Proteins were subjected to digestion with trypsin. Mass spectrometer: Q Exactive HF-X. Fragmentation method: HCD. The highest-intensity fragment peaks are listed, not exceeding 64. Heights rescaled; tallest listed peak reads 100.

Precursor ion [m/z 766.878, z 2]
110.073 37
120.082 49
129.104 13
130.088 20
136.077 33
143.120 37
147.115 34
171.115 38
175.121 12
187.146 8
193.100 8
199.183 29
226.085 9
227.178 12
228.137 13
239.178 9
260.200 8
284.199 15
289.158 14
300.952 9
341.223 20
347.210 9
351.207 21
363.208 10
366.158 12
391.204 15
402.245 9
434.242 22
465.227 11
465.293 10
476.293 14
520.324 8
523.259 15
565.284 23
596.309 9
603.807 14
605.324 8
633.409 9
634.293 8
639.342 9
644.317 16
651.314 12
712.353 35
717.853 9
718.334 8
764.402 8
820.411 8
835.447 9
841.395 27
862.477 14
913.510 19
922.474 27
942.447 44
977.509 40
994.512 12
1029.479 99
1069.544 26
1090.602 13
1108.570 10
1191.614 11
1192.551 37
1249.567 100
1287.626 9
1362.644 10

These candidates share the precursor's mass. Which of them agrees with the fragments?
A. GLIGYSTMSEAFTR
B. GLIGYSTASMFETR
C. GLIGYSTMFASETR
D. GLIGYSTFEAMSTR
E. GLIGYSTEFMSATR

Answer: E, GLIGYSTEFMSATR. Count of matched b and y ions: 10 for A, 10 for B, 10 for C, 11 for D and 14 for E.

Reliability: 90%
Peaks accounted for: 1249.567 [y(11)], 1029.479 [y(9)], 120.082 [Imm-F], 942.447 [y(8)], 171.115 [b(2)], 1192.551 [y(10)], 143.120 [a(2)], 712.353 [y(6)], 136.077 [Imm-Y], 841.395 [y(7)], 565.284 [y(5)], 434.242 [y(4)], 341.223 [b(4)], 284.199 [b(3)], 175.121 [y(1)], 1362.644 [y(12)], 347.210 [y(3)]
Looks chimeric with: IITHPNFNGNTLDNDIM[Oxidation]LIK, charge 3, m/z 767.07; its peaks: 147.115 [y(1)], 227.178 [b(2)], 260.200 [y(2)], 520.324 [y(4)], 633.409 [y(5)], 862.477 [y(7)], 977.509 [y(8)], 1090.602 [y(9)], 1108.570 [b(10)]